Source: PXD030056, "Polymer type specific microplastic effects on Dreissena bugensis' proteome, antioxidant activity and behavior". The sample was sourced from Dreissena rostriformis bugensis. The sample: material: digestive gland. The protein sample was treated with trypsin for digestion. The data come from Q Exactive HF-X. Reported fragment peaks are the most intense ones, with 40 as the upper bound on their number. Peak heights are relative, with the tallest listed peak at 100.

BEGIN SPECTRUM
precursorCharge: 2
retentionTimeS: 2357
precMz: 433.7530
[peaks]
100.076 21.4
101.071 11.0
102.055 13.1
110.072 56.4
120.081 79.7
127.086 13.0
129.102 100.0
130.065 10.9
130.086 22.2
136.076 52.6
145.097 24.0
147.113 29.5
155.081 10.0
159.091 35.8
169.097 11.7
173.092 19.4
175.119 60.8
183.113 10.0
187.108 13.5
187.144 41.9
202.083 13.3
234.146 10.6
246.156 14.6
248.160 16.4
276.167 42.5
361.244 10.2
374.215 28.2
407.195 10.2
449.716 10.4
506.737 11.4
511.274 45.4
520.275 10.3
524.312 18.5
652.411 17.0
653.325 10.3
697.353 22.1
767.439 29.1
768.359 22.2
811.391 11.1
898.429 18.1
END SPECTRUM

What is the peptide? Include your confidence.
VDKYITK (prob. 0.99)

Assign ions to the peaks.
y1-H2O = 129.102, y1-NH3 = 130.086, immonium Y = 136.076, y1 = 147.113, a2 = 187.108, y2 = 248.160, y3 = 361.244, internal-DKY = 407.195, internal-DKYI = 520.275, y4 = 524.312, y5 = 652.411, y6 = 767.439